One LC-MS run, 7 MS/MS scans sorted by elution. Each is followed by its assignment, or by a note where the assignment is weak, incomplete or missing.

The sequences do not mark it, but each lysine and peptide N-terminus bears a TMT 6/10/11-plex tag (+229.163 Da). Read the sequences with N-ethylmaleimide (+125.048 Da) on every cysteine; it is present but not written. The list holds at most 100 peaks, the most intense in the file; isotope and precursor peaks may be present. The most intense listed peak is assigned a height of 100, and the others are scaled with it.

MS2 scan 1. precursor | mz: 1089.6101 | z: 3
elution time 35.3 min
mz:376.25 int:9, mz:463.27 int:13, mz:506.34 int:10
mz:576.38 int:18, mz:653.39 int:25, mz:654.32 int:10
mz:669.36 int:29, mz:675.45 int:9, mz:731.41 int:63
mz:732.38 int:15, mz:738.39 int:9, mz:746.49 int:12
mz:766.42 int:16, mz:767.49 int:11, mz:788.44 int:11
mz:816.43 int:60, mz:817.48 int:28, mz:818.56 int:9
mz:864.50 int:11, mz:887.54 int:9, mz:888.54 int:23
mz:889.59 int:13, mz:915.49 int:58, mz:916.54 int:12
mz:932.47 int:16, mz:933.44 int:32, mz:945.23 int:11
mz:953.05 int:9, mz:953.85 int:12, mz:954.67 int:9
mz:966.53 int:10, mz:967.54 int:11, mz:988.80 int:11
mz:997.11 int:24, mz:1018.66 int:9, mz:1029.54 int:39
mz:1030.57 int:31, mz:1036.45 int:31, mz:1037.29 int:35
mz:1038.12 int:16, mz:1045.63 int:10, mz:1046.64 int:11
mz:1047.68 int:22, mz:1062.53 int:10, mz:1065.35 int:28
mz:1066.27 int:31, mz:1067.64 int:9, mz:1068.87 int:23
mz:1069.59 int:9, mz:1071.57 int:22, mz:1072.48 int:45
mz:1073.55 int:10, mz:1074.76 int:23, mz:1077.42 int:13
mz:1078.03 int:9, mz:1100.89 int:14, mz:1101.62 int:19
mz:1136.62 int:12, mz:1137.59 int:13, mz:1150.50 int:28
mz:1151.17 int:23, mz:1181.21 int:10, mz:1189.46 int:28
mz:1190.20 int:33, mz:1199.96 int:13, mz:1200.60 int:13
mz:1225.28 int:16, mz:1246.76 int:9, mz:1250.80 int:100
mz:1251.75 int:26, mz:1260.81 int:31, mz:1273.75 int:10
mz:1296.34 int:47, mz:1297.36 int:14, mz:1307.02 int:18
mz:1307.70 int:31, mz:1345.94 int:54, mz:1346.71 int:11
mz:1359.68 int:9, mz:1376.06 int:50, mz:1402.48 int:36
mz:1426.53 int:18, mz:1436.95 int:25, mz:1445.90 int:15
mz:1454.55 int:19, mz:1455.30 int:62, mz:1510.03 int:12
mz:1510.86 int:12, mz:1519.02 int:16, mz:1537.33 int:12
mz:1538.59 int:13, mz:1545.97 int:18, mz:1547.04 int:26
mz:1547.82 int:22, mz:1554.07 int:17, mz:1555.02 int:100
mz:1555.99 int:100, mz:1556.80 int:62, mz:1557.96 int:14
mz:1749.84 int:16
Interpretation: Q[+0.9840]GTHITVVAHSRPVGHCLEAAAVLSK selected as M+1
Match probability: 0.90
Other candidates: nothing close
Peak identities: 376.25 -> y1, 463.27 -> y2, 576.38 -> y3, 675.45 -> y4, 746.49 -> y5, 888.54 -> y7, 953.05 -> y15^2+, 1065.35 -> y17^2+, 1100.89 -> y18^2+, 1150.50 -> y19^2+, 1199.96 -> y20^2+, 1307.02 -> y22^2+, 1454.55 -> y25^2+, 967.54 -> b7, 1137.59 -> b9, 1068.87 -> b17^2+, 1225.28 -> b20^2+, 1260.81 -> b21^2+, 1296.34 -> b22^2+, 1345.94 -> b23^2+, 1402.48 -> b24^2+, 1436.95 -> b25-18^2+, 889.59 -> y7 iso1

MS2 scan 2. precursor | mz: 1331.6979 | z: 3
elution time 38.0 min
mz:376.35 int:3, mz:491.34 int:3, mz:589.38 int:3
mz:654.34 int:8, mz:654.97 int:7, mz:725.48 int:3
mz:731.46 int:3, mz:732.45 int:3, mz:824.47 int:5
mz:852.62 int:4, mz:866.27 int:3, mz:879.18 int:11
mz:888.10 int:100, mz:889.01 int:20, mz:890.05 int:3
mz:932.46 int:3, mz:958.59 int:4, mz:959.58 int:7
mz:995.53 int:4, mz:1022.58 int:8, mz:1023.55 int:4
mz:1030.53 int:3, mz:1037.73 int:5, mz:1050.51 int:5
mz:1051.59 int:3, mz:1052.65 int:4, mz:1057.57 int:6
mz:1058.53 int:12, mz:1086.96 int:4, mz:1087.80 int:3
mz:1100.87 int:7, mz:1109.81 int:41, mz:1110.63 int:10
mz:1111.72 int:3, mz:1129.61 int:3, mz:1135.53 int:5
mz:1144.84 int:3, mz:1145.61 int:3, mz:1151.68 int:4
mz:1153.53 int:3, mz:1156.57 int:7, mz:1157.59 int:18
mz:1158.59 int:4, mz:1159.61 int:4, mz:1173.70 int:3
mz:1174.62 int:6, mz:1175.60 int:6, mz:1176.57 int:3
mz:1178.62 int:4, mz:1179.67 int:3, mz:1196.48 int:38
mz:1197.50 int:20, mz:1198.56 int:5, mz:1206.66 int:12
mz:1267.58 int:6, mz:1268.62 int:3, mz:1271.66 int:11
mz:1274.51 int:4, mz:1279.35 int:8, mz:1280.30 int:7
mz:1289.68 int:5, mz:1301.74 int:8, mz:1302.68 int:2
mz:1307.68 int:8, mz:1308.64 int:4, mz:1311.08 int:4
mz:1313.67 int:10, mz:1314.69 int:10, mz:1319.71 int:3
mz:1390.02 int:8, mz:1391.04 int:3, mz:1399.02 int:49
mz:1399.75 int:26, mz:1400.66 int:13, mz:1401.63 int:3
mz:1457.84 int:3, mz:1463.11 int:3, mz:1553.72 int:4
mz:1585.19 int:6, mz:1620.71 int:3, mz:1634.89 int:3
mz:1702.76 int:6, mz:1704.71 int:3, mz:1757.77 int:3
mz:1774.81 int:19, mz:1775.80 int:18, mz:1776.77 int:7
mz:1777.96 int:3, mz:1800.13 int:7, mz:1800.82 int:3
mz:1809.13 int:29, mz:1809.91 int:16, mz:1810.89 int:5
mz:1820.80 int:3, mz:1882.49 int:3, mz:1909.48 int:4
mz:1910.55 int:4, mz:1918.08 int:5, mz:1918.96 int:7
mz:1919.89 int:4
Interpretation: TEEGLQGHDHKEVALDAPSPDRTPEVSFDK selected as M+1
Match probability: 0.95
Other candidates: nothing close
Peak identities: 376.35 -> y1, 491.34 -> y2, 725.48 -> y4, 824.47 -> y5, 1050.51 -> y7, 1307.68 -> y9, 1774.81 -> y14, 888.10 -> y14^2+, 1086.96 -> y18^2+, 1399.02 -> y21^2+, 589.38 -> b3, 1196.48 -> b9, 1918.96 -> b13, 1109.81 -> b16^2+, 1809.13 -> b29^2+, 1206.66 -> b29^3+, 1289.68 -> y9-18, 1051.59 -> y7 iso1, 1197.50 -> b9 iso1, 1308.64 -> y9 iso1, 1775.80 -> y14 iso1, 1919.89 -> b13 iso1

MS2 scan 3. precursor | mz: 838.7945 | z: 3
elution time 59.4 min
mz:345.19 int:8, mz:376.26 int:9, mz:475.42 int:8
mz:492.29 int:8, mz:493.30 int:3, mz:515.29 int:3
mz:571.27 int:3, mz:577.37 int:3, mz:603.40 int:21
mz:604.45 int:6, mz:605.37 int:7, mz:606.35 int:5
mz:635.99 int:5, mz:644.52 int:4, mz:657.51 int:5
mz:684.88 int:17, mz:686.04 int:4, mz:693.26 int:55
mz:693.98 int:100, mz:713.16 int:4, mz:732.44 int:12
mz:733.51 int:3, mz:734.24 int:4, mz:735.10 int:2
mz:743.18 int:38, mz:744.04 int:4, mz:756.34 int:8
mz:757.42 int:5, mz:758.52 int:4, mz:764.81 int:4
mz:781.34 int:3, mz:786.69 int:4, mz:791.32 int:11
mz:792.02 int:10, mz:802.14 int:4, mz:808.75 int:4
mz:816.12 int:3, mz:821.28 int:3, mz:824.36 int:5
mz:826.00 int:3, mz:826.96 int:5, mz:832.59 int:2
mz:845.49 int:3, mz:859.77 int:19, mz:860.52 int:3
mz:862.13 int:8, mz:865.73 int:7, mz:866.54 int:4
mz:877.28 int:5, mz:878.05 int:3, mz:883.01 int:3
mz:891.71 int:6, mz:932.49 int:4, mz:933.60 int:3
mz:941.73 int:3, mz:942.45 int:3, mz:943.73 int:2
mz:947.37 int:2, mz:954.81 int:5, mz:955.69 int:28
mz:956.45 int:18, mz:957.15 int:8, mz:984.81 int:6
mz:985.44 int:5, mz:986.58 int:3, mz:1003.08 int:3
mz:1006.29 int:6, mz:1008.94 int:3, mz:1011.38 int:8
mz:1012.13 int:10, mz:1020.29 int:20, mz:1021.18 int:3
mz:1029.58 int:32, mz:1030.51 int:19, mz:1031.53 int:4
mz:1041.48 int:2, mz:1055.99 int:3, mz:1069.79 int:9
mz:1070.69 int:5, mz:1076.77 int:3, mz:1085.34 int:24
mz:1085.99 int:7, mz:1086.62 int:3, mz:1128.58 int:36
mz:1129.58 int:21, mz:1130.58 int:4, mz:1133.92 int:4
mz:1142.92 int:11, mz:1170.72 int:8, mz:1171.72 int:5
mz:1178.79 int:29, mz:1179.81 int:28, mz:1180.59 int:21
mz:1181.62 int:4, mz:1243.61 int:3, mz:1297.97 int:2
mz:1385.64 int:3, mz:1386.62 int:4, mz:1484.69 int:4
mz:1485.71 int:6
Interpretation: DFIWGHREDVPSLEGAVK selected as M+1
Match probability: 0.99
Other candidates: nothing close
Peak identities: 376.26 -> y1, 475.42 -> y2, 603.40 -> y4, 732.44 -> y5, 845.49 -> y6, 932.49 -> y7, 1029.58 -> y8, 1128.58 -> y9, 1243.61 -> y10, 862.13 -> y14^2+, 1085.34 -> y17^2+, 345.19 -> b1, 492.29 -> b2, 605.37 -> b3, 985.44 -> b6, 1385.64 -> b9, 693.26 -> b9^2+, 1484.69 -> b10, 743.18 -> b10^2+, 1020.29 -> b16^2+, 1069.79 -> b17^2+, 577.37 -> a3, 791.32 -> b4 or b11^2+, 604.45 -> y4 iso1, 733.51 -> y5 iso1, 933.60 -> y7 iso1, 986.58 -> b6 iso1, 1030.51 -> y8 iso1, 1129.58 -> y9 iso1

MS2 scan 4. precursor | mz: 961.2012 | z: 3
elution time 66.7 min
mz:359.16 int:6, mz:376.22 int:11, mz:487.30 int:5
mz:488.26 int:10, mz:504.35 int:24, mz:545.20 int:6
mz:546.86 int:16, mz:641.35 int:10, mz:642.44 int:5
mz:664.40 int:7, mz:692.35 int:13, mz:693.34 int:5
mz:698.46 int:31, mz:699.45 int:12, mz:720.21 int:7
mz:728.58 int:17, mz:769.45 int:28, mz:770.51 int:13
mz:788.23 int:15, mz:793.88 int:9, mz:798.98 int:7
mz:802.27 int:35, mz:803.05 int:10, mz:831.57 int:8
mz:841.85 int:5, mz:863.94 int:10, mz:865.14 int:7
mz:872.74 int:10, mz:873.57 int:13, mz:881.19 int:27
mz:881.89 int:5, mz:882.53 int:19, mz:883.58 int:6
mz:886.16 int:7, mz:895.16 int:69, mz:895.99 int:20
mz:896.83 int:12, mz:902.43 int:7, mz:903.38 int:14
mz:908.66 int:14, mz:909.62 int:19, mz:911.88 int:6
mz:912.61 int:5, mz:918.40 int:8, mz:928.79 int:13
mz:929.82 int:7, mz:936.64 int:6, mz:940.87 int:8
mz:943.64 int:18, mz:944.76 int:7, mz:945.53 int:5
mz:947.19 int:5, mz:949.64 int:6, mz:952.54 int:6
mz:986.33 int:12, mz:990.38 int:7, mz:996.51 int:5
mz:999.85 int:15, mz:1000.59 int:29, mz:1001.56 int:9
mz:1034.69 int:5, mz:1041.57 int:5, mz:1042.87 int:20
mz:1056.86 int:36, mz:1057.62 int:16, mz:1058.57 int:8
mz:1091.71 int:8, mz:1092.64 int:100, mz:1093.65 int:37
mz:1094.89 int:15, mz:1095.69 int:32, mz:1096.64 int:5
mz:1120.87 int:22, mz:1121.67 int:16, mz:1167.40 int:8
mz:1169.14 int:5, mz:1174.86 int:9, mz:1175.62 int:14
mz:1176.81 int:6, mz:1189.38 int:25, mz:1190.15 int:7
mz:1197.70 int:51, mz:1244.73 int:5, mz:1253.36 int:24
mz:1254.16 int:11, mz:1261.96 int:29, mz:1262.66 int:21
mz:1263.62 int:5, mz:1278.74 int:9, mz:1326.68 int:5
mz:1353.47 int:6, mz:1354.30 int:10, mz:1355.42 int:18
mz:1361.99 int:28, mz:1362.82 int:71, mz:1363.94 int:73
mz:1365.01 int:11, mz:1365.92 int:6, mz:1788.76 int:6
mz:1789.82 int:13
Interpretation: EEGFPIRPHYFWPLLAGHQK selected as M+1
Match probability: 0.99
Other candidates: nothing close
Peak identities: 376.22 -> y1, 504.35 -> y2, 641.35 -> y3, 698.46 -> y4, 769.45 -> y5, 882.53 -> y6, 1092.64 -> y8, 546.86 -> y8^2+, 1278.74 -> y9, 863.94 -> y12^2+, 911.88 -> y13^2+, 1169.14 -> y17^2+, 1261.96 -> y19^2+, 359.16 -> b1, 488.26 -> b2, 545.20 -> b3, 692.35 -> b4, 902.43 -> b6, 802.27 -> b11^2+, 1788.76 -> b12, 895.16 -> b12^2+, 943.64 -> b13^2+, 1056.86 -> b15^2+, 1120.87 -> b17^2+, 1189.38 -> b18^2+, 487.30 -> y2-17, 1041.57 -> b7-17, 664.40 -> a4, 728.58 -> b10^2+ or b16^3+, 642.44 -> y3 iso1, 693.34 -> b4 iso1, 699.45 -> y4 iso1, 770.51 -> y5 iso1, 883.58 -> y6 iso1, 1093.65 -> y8 iso1

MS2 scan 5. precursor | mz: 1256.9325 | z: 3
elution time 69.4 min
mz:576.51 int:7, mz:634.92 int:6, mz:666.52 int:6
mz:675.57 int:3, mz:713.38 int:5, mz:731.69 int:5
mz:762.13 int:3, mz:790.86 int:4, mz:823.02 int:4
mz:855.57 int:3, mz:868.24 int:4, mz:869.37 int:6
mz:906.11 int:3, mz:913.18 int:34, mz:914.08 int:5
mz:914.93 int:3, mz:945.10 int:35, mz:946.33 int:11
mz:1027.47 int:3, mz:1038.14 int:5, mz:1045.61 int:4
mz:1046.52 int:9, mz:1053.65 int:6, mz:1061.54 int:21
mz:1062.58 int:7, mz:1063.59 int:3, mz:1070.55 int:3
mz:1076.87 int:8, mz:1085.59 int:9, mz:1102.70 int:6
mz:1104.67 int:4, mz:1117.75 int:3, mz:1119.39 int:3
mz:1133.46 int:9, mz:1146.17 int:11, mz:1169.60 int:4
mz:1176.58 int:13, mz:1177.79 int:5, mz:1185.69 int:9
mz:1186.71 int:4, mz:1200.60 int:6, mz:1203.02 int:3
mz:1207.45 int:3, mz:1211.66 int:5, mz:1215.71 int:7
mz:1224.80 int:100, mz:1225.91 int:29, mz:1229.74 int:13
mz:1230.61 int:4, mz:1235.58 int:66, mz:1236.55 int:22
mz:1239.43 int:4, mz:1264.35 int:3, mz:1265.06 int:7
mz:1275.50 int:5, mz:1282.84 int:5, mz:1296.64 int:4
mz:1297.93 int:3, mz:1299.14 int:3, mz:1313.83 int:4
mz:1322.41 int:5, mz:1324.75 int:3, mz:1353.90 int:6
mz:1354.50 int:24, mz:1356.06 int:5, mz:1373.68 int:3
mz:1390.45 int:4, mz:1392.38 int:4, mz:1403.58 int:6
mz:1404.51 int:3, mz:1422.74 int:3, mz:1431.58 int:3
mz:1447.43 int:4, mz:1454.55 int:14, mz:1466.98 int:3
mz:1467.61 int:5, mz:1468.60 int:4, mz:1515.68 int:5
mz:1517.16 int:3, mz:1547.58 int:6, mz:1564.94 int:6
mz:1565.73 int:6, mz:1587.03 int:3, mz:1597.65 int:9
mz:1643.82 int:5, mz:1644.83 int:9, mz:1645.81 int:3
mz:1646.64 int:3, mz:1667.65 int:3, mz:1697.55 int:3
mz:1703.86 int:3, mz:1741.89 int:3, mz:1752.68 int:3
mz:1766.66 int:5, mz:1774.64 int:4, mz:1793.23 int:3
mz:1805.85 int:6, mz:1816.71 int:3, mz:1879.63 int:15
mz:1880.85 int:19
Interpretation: M[+15.9949]GPFVERGPDEAIEDGEEGSEDDAEWVVTK selected as M+1
Match probability: 0.85
Other candidates: MGP[+15.9949]FVERGPDEAIEDGEEGSEDDAEWVVTK selected as M+1 [0.05]; MGPFVERGP[+15.9949]DEAIEDGEEGSEDDAEWVVTK selected as M+1 [0.05]
The doubt is over which residue is modified.
Peak identities (top candidate): 576.51 -> y3, 675.57 -> y4, 1061.54 -> y7, 1176.58 -> y8, 1879.63 -> y15, 1644.83 -> b13, 945.10 -> b15^2+, 1038.14 -> b17^2+, 1296.64 -> b22^2+, 1354.50 -> b23^2+, 1454.55 -> b25^2+, 1645.81 -> b13 iso1

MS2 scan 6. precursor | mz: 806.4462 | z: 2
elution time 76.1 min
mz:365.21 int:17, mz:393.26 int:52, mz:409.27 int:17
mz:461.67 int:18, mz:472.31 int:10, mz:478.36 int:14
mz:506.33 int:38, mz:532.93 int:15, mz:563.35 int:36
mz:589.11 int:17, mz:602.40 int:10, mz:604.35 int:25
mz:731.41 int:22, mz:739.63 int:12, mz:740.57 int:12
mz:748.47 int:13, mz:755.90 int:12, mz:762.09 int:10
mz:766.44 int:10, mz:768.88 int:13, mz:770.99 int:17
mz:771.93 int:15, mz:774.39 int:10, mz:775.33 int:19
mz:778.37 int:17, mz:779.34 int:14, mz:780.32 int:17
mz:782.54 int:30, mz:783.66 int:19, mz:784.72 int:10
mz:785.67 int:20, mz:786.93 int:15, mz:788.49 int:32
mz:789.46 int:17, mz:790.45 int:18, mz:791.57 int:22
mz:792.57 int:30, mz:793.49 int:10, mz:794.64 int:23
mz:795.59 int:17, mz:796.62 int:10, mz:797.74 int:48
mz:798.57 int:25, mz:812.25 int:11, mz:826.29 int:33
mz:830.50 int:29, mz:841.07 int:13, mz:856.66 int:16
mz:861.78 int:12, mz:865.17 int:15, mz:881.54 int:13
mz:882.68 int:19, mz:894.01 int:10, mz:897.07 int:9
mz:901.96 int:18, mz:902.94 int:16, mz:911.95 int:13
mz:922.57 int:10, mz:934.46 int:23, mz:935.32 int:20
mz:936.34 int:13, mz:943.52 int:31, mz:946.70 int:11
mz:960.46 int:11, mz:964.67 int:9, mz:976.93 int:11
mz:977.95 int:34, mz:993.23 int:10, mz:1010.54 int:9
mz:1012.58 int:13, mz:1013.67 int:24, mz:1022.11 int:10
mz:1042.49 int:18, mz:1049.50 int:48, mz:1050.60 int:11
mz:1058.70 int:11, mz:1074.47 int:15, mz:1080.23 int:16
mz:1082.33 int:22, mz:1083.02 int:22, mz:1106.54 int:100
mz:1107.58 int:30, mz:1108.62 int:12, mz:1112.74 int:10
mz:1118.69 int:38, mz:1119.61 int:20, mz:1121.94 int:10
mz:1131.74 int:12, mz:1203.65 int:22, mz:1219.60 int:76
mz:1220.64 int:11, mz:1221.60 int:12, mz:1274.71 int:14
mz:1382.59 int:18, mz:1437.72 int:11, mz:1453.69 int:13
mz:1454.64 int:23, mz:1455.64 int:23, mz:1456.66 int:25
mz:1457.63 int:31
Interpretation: YLGPAVLMQ[+0.9840]AYR
Match probability: 0.99
Other candidates: nothing close
Peak identities: 409.27 -> y3, 782.54 -> y6, 881.54 -> y7, 1049.50 -> y9, 1106.54 -> y10, 1219.60 -> y11, 393.26 -> b1, 506.33 -> b2, 563.35 -> b3, 731.41 -> b5, 830.50 -> b6, 943.52 -> b7, 1203.65 -> b9, 1274.71 -> b10, 1437.72 -> b11, 365.21 -> a1, 478.36 -> a2, 797.74 -> parent-18^2+, 783.66 -> y6 iso1, 1050.60 -> y9 iso1, 1107.58 -> y10 iso1, 1220.64 -> y11 iso1

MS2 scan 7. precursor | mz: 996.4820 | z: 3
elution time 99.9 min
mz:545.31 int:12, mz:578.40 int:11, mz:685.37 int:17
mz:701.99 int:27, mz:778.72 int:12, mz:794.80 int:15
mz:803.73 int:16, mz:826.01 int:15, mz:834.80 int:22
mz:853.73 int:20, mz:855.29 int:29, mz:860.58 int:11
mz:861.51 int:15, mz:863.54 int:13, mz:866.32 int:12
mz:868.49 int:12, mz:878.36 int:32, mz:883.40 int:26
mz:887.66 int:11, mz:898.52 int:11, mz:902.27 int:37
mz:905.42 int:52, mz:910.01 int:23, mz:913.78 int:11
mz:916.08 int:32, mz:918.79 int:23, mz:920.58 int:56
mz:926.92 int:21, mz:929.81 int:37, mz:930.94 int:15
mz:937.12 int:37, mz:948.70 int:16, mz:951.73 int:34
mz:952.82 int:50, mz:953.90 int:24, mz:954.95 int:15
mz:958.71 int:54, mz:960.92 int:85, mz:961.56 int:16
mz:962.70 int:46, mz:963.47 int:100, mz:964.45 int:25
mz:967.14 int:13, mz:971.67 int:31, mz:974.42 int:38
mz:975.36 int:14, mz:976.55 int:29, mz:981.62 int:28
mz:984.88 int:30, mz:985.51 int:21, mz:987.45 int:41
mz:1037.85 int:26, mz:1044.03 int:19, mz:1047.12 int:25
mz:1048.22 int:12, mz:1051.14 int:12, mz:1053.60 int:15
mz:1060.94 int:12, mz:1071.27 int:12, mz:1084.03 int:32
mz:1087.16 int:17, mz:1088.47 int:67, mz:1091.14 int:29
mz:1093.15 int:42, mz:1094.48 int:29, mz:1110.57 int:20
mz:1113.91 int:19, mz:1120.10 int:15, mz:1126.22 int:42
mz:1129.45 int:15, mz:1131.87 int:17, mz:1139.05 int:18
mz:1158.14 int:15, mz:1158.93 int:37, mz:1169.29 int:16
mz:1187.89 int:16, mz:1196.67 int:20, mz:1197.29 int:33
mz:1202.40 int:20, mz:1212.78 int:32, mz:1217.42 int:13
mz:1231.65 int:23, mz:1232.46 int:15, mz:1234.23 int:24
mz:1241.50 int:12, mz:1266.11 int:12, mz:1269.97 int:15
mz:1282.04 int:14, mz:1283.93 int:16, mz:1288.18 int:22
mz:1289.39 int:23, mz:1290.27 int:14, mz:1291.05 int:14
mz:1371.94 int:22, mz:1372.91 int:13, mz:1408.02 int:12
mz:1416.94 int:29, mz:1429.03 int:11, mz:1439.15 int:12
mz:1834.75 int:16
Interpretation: unassigned

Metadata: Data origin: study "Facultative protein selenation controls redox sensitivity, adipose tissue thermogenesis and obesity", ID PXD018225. Sample: Mus musculus. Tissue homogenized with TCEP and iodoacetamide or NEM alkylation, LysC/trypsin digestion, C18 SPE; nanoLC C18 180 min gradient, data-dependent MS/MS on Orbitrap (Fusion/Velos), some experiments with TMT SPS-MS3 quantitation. Proteolysis was carried out with trypsin. Recorded with CID fragmentation (instrument: LTQ Orbitrap Velos). Fragments were measured at unit resolution, so match them within 0.5 m/z.